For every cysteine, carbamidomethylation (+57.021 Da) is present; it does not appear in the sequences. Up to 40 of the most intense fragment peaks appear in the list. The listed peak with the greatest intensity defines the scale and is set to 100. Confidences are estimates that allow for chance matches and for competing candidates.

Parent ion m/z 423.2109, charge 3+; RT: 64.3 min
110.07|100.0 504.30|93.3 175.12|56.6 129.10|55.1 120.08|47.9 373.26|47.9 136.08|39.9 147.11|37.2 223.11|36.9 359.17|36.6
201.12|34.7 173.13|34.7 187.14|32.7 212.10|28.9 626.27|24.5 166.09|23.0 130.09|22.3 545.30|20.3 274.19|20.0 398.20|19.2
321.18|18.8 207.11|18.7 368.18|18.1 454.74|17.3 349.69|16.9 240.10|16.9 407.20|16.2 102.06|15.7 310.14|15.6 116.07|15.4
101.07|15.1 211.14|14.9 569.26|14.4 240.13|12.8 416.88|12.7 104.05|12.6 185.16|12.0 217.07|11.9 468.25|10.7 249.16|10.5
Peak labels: y(1) (175.12), y(2) (274.19), y(3) (373.26), y(4) (504.30), y(5)^2+ (321.18), y(6)^2+ (349.69), y(7)^2+ (407.20), y(7)-18^2+ (398.20), y(8)-18^2+ (454.74), int(HMV) (368.18), imm Q (101.07), imm E (102.06), imm M (104.05), imm H (110.07)
Shortlist:
- [Gln->pyro-Glu]-QETLDGHMVVR, high
Modifications: cyclisation to pyroglutamate on the N-terminus; Error: +6.5 ppm; Share of listed intensity explained: 42%; Source protein: Neural cell adhesion molecule 1 (NCAM1, P13591)

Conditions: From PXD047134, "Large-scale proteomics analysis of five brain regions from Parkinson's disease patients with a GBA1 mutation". Sample organism: Homo sapiens. Recorded for this sample: material: brain tissue; clinical group: control. Protein digestion was performed with trypsin. Peptides were fragmented with HCD and the spectra were recorded on Q Exactive HF.